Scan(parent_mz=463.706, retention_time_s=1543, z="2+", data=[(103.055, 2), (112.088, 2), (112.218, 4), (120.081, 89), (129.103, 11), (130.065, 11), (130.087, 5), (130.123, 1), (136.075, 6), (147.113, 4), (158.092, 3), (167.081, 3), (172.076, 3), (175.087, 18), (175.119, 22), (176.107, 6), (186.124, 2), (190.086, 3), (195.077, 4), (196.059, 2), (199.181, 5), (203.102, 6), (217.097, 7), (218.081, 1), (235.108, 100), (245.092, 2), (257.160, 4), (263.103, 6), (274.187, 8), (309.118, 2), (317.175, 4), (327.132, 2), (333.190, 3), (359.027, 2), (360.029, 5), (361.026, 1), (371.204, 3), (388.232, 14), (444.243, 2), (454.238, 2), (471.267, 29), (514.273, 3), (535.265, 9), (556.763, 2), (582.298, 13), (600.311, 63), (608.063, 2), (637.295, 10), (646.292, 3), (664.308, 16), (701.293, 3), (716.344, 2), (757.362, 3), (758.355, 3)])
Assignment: DFEM[Oxidation]NVR
Match probability: 99%
Share of listed intensity explained: 69%
Observed mass: 925.397 Da
Residues the ladder does not order: D1-F2
Ion assignments:
175.119,y1
274.187,y2
388.232,y3
535.265,y4
664.308,y5
263.103,b2
158.092,y1-NH3
257.160,y2-NH3
371.204,y3-NH3
471.267,y4-CH4SO
600.311,y5-CH4SO
646.292,y5-H2O
245.092,b2-H2O
235.108,a2
112.088,R-NH3 immonium
120.081,F immonium

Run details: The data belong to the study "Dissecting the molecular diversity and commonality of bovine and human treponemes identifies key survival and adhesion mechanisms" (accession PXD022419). The proteins underwent trypsin digestion. Which instrument? Q Exactive.